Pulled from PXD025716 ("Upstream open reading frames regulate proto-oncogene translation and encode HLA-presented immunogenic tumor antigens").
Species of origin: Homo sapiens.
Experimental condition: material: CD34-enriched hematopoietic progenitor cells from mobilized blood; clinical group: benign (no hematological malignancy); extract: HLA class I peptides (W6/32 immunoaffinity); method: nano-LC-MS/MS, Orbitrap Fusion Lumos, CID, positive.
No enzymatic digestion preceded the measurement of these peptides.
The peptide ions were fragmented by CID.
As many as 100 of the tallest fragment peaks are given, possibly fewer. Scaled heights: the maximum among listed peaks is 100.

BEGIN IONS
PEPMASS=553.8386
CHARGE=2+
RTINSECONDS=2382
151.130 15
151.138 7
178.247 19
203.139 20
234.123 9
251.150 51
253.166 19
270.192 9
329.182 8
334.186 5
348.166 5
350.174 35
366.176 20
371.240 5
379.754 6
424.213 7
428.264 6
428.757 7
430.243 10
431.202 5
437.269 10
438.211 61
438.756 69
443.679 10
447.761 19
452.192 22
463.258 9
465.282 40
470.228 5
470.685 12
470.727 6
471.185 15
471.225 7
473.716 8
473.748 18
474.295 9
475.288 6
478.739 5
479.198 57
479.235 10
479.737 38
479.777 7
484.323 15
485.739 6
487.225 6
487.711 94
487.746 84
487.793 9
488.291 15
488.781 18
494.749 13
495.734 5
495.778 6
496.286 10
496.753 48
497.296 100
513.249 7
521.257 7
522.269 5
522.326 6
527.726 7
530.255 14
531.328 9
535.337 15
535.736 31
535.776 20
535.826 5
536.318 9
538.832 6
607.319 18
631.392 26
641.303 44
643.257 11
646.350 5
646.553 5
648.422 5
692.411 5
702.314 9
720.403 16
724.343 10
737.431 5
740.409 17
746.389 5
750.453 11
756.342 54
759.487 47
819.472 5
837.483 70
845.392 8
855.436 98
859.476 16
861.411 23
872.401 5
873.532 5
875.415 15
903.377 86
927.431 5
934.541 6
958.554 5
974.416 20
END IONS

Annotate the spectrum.
750.453 y6, 837.483 y7 +S, 497.296 y8^2 +R, 270.192 b2 +IR, 607.319 b5 +SSY, 720.403 b6 +I, 438.756 b7^2 +R, 488.291 b8^2 +V, 819.472 y7-H2O, 488.781 y8-NH3^2, 253.166 b2-NH3, 859.476 b7-NH3, 430.243 b7-NH3^2, 958.554 b8-NH3, 479.777 b8-NH3^2, 692.411 a6

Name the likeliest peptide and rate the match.
IRSSYIRVL [99%]
Likely co-fragmented peptide: IHDFQPHVI (2+), giving 251.150 b2, 366.176 b3, 465.282 y4, 513.249 b4, 641.303 b5, 740.409 y6, 855.436 y7, 875.415 b7